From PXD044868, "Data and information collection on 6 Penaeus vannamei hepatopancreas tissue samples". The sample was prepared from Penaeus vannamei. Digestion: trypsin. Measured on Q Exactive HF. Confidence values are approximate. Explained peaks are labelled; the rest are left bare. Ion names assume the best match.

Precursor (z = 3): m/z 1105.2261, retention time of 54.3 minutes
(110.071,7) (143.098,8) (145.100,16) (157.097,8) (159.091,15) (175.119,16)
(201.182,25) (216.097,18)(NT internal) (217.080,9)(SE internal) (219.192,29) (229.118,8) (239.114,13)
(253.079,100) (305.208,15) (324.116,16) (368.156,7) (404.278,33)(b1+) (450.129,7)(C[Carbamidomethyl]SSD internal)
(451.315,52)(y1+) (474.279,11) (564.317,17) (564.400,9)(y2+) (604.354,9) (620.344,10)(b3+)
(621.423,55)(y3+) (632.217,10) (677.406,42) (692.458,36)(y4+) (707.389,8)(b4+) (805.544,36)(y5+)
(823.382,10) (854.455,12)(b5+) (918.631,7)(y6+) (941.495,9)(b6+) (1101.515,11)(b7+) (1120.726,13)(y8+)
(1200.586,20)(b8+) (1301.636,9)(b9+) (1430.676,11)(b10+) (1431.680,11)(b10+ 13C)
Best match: [iTRAQ8plex]-VSESFSC[Carbamidomethyl]VTENTC[Carbamidomethyl]SSDVTTILAGLK[iTRAQ8plex] (99%)
Chemical formula: C126[13C]14H233N35[15N]2O50S2; Calculated monoisotopic mass: 3312.6679 Da; Error: -3.4 ppm; Bonds covered: 16 of 24; Neutral mass: 3312.656 Da